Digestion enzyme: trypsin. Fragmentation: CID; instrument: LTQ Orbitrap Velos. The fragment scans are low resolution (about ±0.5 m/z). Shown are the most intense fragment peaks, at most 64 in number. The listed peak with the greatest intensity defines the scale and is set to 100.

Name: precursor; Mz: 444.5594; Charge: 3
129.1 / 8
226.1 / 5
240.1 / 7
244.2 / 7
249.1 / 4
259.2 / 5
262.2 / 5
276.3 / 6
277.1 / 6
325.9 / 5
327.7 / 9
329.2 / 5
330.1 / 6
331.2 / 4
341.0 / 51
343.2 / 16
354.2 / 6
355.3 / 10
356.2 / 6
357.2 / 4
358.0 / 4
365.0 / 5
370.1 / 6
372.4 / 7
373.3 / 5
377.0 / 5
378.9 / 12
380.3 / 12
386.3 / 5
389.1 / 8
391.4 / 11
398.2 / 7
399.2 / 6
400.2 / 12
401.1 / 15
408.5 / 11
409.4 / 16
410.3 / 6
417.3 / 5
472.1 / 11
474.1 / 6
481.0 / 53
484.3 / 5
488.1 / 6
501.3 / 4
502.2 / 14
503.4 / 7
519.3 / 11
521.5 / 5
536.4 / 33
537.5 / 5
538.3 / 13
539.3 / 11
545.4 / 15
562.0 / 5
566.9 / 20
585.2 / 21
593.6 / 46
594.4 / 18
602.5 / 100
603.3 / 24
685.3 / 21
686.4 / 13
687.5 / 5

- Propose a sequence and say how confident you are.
  KNEFKFEFDK
Est. probability: 99%
Other candidates: none found

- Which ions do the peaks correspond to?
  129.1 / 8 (y1-H2O)
226.1 / 5 (none)
240.1 / 7 (none)
244.2 / 7 (y2-H2O)
249.1 / 4 (none)
259.2 / 5 (none)
262.2 / 5 (y2)
276.3 / 6 (none)
277.1 / 6 (none)
325.9 / 5 (none)
327.7 / 9 (none)
329.2 / 5 (none)
330.1 / 6 (none)
331.2 / 4 (none)
341.0 / 51 (none)
343.2 / 16 (y5++)
354.2 / 6 (b3-H2O)
355.3 / 10 (b3-NH3)
356.2 / 6 (none)
357.2 / 4 (none)
358.0 / 4 (none)
365.0 / 5 (none)
370.1 / 6 (none)
372.4 / 7 (none)
373.3 / 5 (none)
377.0 / 5 (none)
378.9 / 12 (none)
380.3 / 12 (none)
386.3 / 5 (none)
389.1 / 8 (none)
391.4 / 11 (none)
398.2 / 7 (none)
399.2 / 6 (none)
400.2 / 12 (none)
401.1 / 15 (none)
408.5 / 11 (none)
409.4 / 16 (y3)
410.3 / 6 (y3 isotope)
417.3 / 5 (none)
472.1 / 11 (none)
474.1 / 6 (none)
481.0 / 53 (y7++)
484.3 / 5 (none)
488.1 / 6 (none)
501.3 / 4 (b4-H2O)
502.2 / 14 (b4-NH3)
503.4 / 7 (none)
519.3 / 11 (b4)
521.5 / 5 (none)
536.4 / 33 (none)
537.5 / 5 (none)
538.3 / 13 (y4)
539.3 / 11 (none)
545.4 / 15 (y8++)
562.0 / 5 (none)
566.9 / 20 (none)
585.2 / 21 (none)
593.6 / 46 (b9++)
594.4 / 18 (none)
602.5 / 100 (y9++)
603.3 / 24 (none)
685.3 / 21 (y5)
686.4 / 13 (none)
687.5 / 5 (none)

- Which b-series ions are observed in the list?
  b4 and b9.

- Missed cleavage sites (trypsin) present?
  After K1 and K5; 2 in total.